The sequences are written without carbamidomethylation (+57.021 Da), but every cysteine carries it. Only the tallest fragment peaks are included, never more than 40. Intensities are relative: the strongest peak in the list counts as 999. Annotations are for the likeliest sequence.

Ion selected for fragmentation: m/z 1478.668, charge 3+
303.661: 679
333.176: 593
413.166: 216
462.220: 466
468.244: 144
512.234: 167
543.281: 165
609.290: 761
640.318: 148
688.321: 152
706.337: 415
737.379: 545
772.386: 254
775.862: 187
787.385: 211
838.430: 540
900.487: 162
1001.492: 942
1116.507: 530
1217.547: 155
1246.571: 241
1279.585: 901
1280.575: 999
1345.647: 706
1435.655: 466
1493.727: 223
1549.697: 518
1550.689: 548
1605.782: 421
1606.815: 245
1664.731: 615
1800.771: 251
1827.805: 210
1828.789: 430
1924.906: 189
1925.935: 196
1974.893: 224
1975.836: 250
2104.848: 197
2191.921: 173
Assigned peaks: y3+ = 333.18, y4+ = 462.22, y5+ = 609.29, y6+ = 737.38, y7+ = 838.43, y8+ = 1001.49, y9+ = 1116.51, y10+ = 1279.59, y12+ = 1435.66, y13+ = 1550.69, y13++ = 775.86, y15+ = 1828.79, y16+ = 1975.84, y18+ = 2191.92, y31++ = 1800.77, y34++ = 1974.89, b6+ = 543.28, b7+ = 706.34, b12+ = 1246.57, b13+ = 1345.65, b18+ = 1924.91, b5-H2O+ = 468.24, b7-H2O+ = 688.32, int(PGEE) = 413.17, int(PGEEV) = 512.23
Top hit: AIETAGYKPGEEVFLGFDCASSEFYDN(+0.98)GVYDYTKFEGEK [leaning, 75%] or AIETAGYKPGEEVFLGFDCASSEFYDNGVYDYTKFEGEK via the M+1 peak [doubtful, 5%] or another sequence or form [doubtful, 20%]

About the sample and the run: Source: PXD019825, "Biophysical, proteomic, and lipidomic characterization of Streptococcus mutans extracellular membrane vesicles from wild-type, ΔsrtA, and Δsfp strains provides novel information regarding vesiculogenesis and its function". Material from Streptococcus mutans serotype C was analysed. Experimental condition: material: cytoplasmic membrane; medium: Terleckyj defined medium; genotype: wild type. The peptides come from proteins digested with trypsin. Measurements were performed with Q Exactive HF as the instrument.